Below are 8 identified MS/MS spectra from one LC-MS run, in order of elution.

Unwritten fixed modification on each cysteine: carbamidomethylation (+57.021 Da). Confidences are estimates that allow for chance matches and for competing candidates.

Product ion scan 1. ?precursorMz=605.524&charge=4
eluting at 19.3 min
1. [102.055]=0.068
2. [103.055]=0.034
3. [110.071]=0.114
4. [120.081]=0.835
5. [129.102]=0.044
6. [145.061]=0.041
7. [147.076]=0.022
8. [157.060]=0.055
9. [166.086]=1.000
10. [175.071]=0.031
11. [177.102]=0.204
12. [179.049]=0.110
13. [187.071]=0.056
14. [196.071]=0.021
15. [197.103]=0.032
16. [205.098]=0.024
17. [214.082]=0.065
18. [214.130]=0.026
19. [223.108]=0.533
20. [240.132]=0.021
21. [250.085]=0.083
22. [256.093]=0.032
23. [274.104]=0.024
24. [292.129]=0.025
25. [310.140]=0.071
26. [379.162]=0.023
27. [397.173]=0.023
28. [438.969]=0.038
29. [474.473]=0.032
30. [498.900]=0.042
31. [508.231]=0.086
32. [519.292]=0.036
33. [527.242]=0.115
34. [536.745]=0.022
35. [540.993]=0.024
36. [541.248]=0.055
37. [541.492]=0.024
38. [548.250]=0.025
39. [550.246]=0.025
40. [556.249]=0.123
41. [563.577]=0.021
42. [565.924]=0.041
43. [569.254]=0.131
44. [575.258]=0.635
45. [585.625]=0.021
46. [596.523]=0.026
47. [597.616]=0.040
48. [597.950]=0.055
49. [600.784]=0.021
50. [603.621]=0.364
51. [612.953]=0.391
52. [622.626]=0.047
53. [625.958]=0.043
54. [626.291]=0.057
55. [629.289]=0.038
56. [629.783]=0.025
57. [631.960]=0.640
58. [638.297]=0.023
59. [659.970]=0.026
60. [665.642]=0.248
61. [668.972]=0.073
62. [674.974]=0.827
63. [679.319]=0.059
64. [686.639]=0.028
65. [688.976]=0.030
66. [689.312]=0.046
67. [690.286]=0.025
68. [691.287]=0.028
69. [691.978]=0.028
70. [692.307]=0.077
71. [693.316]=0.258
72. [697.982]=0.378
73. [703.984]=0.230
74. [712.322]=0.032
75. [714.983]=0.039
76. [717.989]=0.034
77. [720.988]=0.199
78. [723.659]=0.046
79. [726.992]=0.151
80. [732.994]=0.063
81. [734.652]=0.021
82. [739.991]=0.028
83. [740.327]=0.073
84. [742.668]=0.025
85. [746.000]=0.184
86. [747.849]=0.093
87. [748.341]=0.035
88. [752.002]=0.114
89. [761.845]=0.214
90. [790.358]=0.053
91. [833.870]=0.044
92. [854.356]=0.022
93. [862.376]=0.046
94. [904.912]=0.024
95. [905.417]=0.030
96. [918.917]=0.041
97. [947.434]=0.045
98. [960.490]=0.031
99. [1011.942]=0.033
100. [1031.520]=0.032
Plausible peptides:
* GRHGSGSGRSSSSGQHGSGLGESSGF (secure, 99%)
PTMs: none | Matched intensity: 64% | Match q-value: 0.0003 | Measured neutral mass: 2418.067 Da
Fragment matches: 102.055 is imm(E); 110.071 is imm(H); 120.081 is imm(F); 145.061 is int GS; 147.076 is int SS-CO; 157.060 is int SS-H2O; 166.086 is y1; 175.071 is int SS; 187.071 is int GE; 197.103 is b2-NH3; 205.098 is y2-H2O; 214.130 is b2; 223.108 is y2; 256.093 is int GES-H2O; 274.104 is int GES; 292.129 is y3-H2O; 310.140 is y3; 379.162 is y4-H2O; 397.173 is y4; 508.231 is b16(3+); 527.242 is b17(3+); 548.250 is b12-H2O(2+); 556.249 is b18(3+); 575.258 is b19(3+); 600.784 is b13(2+); 612.953 is b20(3+); 629.289 is b14(2+); 631.960 is b21(3+); 674.974 is b22(3+); 693.316 is b15(2+); 703.984 is b23(3+); 732.994 is b24(3+); 752.002 is b25(3+); 761.845 is b16(2+); 790.358 is b17(2+); 833.870 is b18(2+); 862.376 is b19(2+); 918.917 is b20(2+); 947.434 is b21(2+); 1011.942 is b22(2+)

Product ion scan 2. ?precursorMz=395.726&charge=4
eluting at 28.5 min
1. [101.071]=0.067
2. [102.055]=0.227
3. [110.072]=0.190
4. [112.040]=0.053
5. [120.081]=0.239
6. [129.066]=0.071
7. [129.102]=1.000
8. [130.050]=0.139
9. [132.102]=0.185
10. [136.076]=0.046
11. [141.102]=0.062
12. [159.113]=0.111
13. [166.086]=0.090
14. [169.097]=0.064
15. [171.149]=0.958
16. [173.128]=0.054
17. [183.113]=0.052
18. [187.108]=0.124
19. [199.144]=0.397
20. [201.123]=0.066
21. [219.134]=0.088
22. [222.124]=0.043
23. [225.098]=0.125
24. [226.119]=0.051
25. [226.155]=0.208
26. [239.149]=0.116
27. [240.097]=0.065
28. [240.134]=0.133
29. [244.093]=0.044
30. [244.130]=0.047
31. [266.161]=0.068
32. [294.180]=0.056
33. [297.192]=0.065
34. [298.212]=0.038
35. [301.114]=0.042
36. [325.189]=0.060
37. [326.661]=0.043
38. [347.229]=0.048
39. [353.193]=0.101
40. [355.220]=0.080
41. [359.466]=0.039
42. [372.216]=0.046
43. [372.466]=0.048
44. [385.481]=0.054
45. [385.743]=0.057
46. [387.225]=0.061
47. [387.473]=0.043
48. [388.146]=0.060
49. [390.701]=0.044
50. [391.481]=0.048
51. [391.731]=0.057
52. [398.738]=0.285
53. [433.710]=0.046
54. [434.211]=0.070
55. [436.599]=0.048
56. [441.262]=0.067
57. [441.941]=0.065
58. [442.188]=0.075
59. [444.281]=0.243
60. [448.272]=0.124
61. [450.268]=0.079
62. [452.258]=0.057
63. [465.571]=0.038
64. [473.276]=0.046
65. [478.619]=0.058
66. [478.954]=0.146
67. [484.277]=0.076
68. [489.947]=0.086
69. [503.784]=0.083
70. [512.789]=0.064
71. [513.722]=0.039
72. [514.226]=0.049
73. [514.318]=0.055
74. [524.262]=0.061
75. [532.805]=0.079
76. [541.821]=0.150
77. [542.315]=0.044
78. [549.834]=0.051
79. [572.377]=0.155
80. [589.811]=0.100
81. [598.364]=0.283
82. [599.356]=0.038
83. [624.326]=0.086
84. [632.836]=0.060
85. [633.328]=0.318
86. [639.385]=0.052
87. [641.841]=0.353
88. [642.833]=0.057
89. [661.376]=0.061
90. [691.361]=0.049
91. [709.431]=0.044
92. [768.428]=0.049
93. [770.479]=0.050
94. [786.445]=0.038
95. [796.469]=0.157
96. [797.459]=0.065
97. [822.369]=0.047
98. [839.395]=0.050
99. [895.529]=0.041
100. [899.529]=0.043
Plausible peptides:
* VVVSGNEVSHKPKSL (secure, 99%)
PTMs: none | Matched intensity: 44% | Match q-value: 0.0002 | Measured neutral mass: 1578.875 Da
Fragment matches: 102.055 is imm(E); 110.072 is imm(H); 132.102 is y1; 171.149 is a2; 199.144 is b2; 201.123 is y2-H2O; 219.134 is y2; 226.119 is int VSG-H2O; 244.130 is int VSG; 266.161 is y7(3+); 298.212 is b3; 301.114 is int GNE; 347.229 is y3; 353.193 is int SHK; 355.220 is y6(2+); 388.146 is int SGNE; 398.738 is y7(2+); 444.281 is y4; 448.272 is y8(2+); 452.258 is int VSHK; 503.784 is y9-H2O(2+); 512.789 is y9(2+); 572.377 is y5; 589.811 is y11-NH3(2+); 632.836 is y12-H2O(2+); 633.328 is y12-NH3(2+); 641.841 is y12(2+); 709.431 is y6; 796.469 is y7; 895.529 is y8

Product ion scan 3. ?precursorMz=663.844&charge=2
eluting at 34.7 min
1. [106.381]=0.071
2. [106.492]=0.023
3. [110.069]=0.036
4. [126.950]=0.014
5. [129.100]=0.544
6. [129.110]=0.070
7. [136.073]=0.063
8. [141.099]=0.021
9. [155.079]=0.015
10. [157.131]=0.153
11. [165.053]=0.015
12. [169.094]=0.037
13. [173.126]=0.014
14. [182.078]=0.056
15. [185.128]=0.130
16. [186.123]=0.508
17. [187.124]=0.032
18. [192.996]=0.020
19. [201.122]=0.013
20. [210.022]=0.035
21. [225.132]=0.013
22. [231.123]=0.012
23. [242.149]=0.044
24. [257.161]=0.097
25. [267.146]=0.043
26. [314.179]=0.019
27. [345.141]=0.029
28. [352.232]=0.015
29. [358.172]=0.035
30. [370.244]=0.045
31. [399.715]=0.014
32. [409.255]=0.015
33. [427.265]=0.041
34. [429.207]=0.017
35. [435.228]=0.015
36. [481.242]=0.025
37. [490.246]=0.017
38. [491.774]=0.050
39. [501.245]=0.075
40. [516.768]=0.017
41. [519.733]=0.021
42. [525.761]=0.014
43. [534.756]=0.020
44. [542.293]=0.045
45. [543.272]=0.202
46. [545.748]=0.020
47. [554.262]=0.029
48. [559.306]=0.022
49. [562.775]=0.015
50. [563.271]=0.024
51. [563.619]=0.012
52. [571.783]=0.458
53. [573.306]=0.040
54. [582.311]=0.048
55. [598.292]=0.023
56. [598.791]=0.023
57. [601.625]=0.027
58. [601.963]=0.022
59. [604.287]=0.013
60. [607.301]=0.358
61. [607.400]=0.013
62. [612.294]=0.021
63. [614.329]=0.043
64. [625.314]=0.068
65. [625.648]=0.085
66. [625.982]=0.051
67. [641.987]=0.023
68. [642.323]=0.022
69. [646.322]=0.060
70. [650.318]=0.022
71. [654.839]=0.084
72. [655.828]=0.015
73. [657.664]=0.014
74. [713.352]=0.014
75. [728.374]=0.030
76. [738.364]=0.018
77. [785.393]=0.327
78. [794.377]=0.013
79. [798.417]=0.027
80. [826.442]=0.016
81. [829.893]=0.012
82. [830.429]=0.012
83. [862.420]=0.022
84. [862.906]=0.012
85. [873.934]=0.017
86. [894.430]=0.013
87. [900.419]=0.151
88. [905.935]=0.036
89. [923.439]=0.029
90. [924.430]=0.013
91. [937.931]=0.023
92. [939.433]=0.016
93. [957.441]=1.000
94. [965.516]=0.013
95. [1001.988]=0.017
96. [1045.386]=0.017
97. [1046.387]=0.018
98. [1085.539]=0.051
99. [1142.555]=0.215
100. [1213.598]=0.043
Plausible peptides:
* LAGKGDGNIRYY (secure, 99%)
PTMs: none | Matched intensity: 69% | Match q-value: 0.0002 | Measured neutral mass: 1325.673 Da
Fragment matches: 136.073 is imm(Y); 157.131 is a2; 182.078 is y1; 185.128 is b2; 186.123 is int GK; 242.149 is b3; 257.161 is int AGK; 314.179 is int AGKG; 345.141 is y2; 352.232 is b4-H2O; 358.172 is int GKGD; 370.244 is b4; 409.255 is b5-H2O; 427.265 is b5; 491.774 is b10(2+); 501.245 is y3; 534.756 is y9-NH3(2+); 542.293 is b6; 543.272 is y9(2+); 562.775 is y10-H2O(2+); 563.271 is y10-NH3(2+); 571.783 is y10(2+); 573.306 is b11(2+); 598.292 is y11-H2O(2+); 598.791 is y11-NH3(2+); 607.301 is y11(2+); 614.329 is y4; 654.839 is precursor-H2O(2+); 713.352 is b8; 728.374 is y5; 785.393 is y6; 826.442 is b9; 900.419 is y7; 939.433 is y8-H2O; 957.441 is y8; 965.516 is b10-NH3; 1085.539 is y9; 1142.555 is y10; 1213.598 is y11

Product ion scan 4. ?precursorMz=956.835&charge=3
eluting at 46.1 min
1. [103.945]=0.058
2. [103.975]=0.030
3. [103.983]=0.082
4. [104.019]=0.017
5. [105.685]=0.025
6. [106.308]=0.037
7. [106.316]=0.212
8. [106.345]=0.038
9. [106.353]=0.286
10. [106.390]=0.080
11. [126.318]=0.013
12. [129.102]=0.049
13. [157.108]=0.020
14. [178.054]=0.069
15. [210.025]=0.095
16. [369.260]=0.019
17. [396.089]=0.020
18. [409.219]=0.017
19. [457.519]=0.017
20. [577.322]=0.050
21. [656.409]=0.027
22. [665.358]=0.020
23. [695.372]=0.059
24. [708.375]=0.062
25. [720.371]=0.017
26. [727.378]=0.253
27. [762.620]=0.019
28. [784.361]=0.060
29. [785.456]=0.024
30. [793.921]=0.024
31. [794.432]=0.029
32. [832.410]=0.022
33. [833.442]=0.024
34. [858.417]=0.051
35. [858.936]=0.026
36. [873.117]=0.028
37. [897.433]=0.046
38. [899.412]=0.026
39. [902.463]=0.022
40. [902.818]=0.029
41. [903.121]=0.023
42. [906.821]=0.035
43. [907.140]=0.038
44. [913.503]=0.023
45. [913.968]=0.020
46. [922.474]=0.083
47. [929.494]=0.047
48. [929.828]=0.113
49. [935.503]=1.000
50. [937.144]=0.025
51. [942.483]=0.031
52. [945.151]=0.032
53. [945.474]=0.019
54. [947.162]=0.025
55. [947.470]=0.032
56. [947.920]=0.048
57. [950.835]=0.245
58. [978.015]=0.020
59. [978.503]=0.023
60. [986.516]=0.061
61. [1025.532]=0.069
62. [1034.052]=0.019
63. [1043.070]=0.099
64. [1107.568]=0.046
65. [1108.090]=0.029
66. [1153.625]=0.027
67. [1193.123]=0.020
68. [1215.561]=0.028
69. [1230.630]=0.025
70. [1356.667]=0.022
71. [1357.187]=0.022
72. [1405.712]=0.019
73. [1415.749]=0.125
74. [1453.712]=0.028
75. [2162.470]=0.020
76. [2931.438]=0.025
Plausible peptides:
* RVISSIEQKTSADGNEKKIEM(ox)VRAY (secure, 99%)
PTMs: oxidation on M21 | Matched intensity: 55% | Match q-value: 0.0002 | Measured neutral mass: 2867.483 Da
Fragment matches: 369.260 is b3; 409.219 is y3; 577.322 is y9(2+); 656.409 is b6; 695.372 is y12-CH4SO(2+); 708.375 is b13(2+); 727.378 is y12(2+); 784.361 is y6; 785.456 is b7; 793.921 is b15(2+); 858.417 is b16(2+); 897.433 is y7; 913.503 is b8; 913.968 is b17-NH3(2+); 922.474 is b17(2+); 935.503 is precursor-CH4SO(3+); 950.835 is precursor-H2O(3+); 978.015 is b18-NH3(2+); 978.503 is y17(2+); 986.516 is b18(2+); 1025.532 is y8; 1034.052 is b19-H2O(2+); 1043.070 is b19(2+); 1107.568 is b20(2+); 1153.625 is y9; 1230.630 is b22(2+); 1415.749 is b13

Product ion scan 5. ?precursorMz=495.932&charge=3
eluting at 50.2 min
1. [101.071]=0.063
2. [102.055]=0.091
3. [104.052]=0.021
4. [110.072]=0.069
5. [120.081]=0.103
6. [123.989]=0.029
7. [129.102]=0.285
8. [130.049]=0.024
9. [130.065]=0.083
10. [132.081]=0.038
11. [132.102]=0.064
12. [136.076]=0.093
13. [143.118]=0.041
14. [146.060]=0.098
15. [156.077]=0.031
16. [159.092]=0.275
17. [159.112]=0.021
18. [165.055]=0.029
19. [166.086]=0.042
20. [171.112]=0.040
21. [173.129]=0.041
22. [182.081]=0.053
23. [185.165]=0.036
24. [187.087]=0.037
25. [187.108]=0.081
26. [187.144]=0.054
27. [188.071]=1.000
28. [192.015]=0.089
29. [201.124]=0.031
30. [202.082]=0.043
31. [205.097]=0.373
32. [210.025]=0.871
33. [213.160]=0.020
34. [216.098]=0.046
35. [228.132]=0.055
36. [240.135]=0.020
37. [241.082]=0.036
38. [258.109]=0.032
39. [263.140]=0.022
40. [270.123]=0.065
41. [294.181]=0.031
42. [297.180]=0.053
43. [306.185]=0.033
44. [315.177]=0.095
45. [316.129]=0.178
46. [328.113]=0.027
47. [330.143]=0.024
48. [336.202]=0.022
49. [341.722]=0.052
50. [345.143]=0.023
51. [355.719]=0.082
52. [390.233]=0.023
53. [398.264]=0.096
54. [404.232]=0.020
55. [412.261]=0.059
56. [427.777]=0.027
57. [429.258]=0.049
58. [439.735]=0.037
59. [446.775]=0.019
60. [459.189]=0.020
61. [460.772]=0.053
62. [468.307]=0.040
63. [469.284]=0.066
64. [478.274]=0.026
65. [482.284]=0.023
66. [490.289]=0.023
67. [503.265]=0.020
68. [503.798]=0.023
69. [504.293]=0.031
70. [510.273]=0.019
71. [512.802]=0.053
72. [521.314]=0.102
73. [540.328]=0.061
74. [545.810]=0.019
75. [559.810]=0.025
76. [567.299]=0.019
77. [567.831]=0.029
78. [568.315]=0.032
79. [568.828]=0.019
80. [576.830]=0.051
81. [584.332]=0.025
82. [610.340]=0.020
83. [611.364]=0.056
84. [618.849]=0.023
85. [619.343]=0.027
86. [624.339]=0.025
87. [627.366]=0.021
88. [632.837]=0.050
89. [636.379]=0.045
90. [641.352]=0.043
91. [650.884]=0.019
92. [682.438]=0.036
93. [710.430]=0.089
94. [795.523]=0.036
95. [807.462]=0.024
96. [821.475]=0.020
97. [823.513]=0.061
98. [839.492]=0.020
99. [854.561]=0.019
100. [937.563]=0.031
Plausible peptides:
* RASPKAVINSQEW (secure, 99%)
PTMs: none | Matched intensity: 31% | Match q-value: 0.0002 | Measured neutral mass: 1484.774 Da
Fragment matches: 101.071 is imm(Q); 102.055 is imm(E); 159.092 is imm(W); 187.087 is y1-H2O; 205.097 is y1; 297.180 is b6-H2O(2+); 306.185 is b6(2+); 315.177 is b3; 316.129 is y2-H2O; 330.143 is int NSQ; 345.143 is int SQE; 355.719 is b7(2+); 412.261 is b8(2+); 460.772 is b9-NH3(2+); 469.284 is b9(2+); 503.798 is b10-H2O(2+); 504.293 is b10-NH3(2+); 512.802 is b10(2+); 540.328 is b5; 567.831 is b11-H2O(2+); 568.315 is b11-NH3(2+); 576.830 is b11(2+); 611.364 is b6; 632.837 is b12-NH3(2+); 641.352 is b12(2+); 682.438 is a7; 710.430 is b7; 795.523 is a8; 823.513 is b8; 937.563 is b9

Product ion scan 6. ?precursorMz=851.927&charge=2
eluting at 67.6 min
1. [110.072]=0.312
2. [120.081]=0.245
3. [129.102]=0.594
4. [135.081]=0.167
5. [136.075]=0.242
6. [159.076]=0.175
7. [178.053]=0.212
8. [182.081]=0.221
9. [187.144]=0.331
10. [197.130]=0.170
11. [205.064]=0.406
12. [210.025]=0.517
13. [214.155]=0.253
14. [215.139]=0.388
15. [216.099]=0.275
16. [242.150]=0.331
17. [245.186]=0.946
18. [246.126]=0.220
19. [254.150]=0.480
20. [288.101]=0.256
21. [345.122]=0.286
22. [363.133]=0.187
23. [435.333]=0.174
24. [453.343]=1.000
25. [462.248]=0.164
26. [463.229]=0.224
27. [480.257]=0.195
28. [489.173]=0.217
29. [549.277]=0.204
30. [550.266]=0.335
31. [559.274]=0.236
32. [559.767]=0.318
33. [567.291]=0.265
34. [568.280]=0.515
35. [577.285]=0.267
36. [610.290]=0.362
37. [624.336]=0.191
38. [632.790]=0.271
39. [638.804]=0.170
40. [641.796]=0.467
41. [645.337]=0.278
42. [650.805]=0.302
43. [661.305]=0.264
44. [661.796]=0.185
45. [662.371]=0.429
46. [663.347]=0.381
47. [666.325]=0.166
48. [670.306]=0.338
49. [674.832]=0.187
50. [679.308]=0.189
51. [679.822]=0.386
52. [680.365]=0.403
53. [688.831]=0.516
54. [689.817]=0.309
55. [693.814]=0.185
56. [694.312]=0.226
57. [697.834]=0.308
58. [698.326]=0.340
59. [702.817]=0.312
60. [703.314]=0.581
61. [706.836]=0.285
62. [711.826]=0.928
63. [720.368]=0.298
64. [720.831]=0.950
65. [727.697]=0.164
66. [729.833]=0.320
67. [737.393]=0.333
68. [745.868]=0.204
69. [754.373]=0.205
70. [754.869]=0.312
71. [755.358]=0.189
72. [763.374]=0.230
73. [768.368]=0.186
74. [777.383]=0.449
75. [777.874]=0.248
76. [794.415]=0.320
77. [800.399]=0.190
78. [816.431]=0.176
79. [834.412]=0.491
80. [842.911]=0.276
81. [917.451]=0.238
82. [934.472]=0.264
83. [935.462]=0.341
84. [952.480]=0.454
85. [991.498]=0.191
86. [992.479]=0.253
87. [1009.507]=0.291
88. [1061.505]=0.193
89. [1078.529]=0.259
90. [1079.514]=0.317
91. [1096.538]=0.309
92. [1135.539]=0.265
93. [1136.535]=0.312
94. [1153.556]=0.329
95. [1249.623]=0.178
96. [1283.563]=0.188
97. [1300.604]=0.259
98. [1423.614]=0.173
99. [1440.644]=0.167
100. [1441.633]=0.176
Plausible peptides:
* QLTHSLGGGTGSGM(ox)GTLL (secure, 99%)
PTMs: oxidation on M14 | Matched intensity: 53% | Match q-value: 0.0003 | Measured neutral mass: 1701.839 Da
Fragment matches: 110.072 is imm(H); 159.076 is int GT; 187.144 is int LT-CO; 197.130 is int LT-H2O; 205.064 is int GM(ox); 214.155 is a2; 215.139 is int LT; 216.099 is int GGT; 242.150 is b2; 245.186 is y2; 363.133 is int GM(ox)GT; 462.248 is b4-H2O; 463.229 is b4-NH3; 480.257 is b4; 549.277 is b5-H2O; 550.266 is b5-NH3; 567.291 is b5; 568.280 is b13-H2O(2+); 577.285 is b13(2+); 641.796 is b14-H2O(2+); 650.805 is b14(2+); 662.371 is b6-H2O; 663.347 is b6-NH3; 670.306 is b15-H2O(2+); 679.308 is b15(2+); 680.365 is b6; 720.368 is b7-NH3; 720.831 is b16-H2O(2+); 729.833 is b16(2+); 737.393 is b7; 777.383 is b8-NH3; 777.874 is b17-NH3(2+); 794.415 is b8; 834.412 is b9-NH3; 842.911 is precursor-H2O(2+); 934.472 is b10-H2O; 935.462 is b10-NH3; 952.480 is b10; 991.498 is b11-H2O; 992.479 is b11-NH3; 1009.507 is b11; 1078.529 is b12-H2O; 1079.514 is b12-NH3; 1096.538 is b12; 1135.539 is b13-H2O; 1136.535 is b13-NH3; 1153.556 is b13; 1283.563 is b14-NH3; 1300.604 is b14; 1440.644 is b16-H2O; 1441.633 is b16-NH3

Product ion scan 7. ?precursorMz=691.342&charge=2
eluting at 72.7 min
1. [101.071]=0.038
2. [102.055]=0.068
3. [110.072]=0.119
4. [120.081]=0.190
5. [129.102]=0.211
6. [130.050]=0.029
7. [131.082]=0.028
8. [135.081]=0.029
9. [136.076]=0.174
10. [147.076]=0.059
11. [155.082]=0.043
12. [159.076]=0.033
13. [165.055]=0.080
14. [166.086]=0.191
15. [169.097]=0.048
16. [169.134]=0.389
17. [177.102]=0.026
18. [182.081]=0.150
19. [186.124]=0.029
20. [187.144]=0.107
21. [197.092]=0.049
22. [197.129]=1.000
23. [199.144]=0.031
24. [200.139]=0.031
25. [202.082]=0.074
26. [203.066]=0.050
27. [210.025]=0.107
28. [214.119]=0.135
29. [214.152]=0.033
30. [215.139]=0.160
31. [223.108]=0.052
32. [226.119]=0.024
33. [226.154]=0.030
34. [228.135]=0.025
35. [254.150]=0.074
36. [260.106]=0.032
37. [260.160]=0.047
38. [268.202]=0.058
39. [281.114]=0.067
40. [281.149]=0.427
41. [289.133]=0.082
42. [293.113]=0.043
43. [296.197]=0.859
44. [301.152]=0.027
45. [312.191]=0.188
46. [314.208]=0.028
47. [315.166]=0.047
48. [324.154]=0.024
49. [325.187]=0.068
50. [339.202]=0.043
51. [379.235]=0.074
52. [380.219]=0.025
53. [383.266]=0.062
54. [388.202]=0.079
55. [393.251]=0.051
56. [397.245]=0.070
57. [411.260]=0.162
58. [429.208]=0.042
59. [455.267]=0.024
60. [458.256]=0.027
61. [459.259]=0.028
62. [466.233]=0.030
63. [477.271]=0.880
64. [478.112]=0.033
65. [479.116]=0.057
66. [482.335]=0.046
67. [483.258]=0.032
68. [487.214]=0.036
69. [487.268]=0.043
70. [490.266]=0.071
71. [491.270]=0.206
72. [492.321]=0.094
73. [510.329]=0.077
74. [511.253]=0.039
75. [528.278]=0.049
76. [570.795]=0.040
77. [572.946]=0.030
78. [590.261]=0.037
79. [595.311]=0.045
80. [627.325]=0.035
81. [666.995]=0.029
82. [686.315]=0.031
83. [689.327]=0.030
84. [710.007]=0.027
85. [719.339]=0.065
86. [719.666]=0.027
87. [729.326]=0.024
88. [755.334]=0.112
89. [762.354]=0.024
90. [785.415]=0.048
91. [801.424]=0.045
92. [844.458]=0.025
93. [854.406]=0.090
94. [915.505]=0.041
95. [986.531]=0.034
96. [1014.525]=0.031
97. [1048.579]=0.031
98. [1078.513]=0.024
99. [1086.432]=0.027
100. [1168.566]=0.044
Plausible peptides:
* VNSNLVCKVSDF (probable, 90%)
PTMs: only the fixed ones | Matched intensity: 12% | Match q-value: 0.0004 | Measured neutral mass: 1380.669 Da
Fragment matches: 120.081 is imm(F); 166.086 is y1; 186.124 is a2; 197.092 is b2-NH3; 214.119 is b2; 281.114 is y2; 301.152 is b3; 511.253 is b5-NH3; 528.278 is b5; 595.311 is y5; 755.334 is y6; 854.406 is y7; 1014.525 is b9; 1168.566 is y10

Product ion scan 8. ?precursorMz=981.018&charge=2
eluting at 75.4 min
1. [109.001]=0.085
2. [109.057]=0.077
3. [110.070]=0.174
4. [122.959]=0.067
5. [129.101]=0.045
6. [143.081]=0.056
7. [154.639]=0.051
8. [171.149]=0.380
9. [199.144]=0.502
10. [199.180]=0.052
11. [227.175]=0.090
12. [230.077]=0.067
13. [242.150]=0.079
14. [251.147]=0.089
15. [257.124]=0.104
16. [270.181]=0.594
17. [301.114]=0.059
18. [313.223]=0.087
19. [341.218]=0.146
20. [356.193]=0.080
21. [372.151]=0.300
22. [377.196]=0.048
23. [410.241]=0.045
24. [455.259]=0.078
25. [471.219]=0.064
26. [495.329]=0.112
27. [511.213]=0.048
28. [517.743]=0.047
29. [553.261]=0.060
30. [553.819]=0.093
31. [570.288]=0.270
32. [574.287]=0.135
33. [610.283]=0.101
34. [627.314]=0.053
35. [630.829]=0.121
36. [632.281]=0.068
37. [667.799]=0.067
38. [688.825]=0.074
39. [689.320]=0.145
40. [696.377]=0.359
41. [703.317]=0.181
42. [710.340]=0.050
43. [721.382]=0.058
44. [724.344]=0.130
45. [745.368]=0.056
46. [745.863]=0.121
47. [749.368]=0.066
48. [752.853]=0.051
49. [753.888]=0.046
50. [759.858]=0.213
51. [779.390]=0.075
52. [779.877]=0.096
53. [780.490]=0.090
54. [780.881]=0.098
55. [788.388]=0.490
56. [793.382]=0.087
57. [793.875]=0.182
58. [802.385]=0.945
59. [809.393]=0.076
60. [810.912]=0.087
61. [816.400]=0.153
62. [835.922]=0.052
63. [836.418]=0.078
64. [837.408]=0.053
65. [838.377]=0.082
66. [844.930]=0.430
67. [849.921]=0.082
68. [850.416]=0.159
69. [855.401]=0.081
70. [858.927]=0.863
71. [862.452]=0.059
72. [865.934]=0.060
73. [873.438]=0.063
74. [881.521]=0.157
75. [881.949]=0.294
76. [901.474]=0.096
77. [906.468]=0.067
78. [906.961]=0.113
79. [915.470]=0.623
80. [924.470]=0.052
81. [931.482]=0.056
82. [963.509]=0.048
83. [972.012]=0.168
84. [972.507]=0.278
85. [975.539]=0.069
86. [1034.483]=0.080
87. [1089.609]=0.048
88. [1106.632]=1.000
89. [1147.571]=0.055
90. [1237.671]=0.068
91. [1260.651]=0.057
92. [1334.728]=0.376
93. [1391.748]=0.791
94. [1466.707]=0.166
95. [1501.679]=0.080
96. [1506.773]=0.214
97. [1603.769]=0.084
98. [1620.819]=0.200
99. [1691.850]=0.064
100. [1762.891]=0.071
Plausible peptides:
* VVAANDGPMPQTREHLLL (secure, 99%)
PTMs: none | Matched intensity: 72% | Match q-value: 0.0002 | Measured neutral mass: 1960.021 Da
Fragment matches: 110.070 is imm(H); 143.081 is int AA; 171.149 is a2; 199.144 is b2; 227.175 is y2-H2O; 230.077 is int ND; 242.150 is int VAA; 257.124 is int AAN; 270.181 is b3; 301.114 is int AND; 313.223 is a4; 341.218 is b4; 356.193 is int VAAN; 372.151 is int AAND; 455.259 is b5; 495.329 is y4; 553.261 is b6-NH3; 553.819 is y9(2+); 570.288 is b6; 610.283 is b7-NH3; 627.314 is b7; 696.377 is y12(2+); 749.368 is int PQTREH; 753.888 is y13(2+); 793.382 is b15-H2O(2+); 793.875 is b15-NH3(2+); 802.385 is b15(2+); 810.912 is y14(2+); 838.377 is b9-NH3; 849.921 is b16-H2O(2+); 850.416 is b16-NH3(2+); 855.401 is b9; 858.927 is b16(2+); 873.438 is y16-NH3(2+); 881.521 is y7; 881.949 is y16(2+); 906.468 is b17-H2O(2+); 906.961 is b17-NH3(2+); 915.470 is b17(2+); 931.482 is y17(2+); 972.012 is precursor-H2O(2+); 972.507 is precursor-NH3(2+); 1089.609 is y9-NH3; 1106.632 is y9; 1237.671 is y10; 1334.728 is y11; 1391.748 is y12; 1466.707 is b14; 1506.773 is y13; 1603.769 is b15; 1620.819 is y14; 1691.850 is y15; 1762.891 is y16

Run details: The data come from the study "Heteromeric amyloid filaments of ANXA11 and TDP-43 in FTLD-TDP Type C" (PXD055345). Sample source (organism): Homo sapiens. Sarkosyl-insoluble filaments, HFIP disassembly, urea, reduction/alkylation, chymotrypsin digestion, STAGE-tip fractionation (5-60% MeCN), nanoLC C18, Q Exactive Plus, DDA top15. Sample details: material: prefrontal cortex, sarkosyl-insoluble filament extract; clinical group: FTLD-TDP type C; extract: sarkosyl-insoluble, chymotrypsin digest; fraction: 3. The proteins were cleaved with chymotrypsin. Instrument used: Q Exactive Plus. Fragmentation used: HCD.